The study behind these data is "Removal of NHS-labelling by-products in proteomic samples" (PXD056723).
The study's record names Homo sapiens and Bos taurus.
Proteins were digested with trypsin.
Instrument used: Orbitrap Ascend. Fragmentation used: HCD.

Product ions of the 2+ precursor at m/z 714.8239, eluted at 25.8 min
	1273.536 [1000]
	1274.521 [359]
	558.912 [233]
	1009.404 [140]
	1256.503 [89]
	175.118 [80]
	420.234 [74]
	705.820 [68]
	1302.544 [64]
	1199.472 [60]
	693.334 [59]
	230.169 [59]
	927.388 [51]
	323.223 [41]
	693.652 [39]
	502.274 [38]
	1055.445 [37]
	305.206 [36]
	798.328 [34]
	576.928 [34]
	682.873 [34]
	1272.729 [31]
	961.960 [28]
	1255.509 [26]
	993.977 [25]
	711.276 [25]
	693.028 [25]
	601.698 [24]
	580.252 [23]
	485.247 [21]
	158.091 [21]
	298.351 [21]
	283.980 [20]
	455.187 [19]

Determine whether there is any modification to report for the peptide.
Yes, modified as follows: a TMTpro tag on the N-terminus and carbamidomethylation on C2.

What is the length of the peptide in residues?
Peptide length = 9 residues.

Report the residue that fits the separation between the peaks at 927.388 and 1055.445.
gap=128.057; residue=glutamine (Q); residue mass=128.059

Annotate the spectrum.
175.12  y1
502.27  y4
1009.40  y8
420.23  b1
927.39  b5
1055.45  b6
158.09  y1-NH3
485.25  y4-NH3
705.82  prec-H2O²⁺

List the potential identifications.
[TMTpro]-DC[Carbamidomethyl]MSEQQAR, probability 99%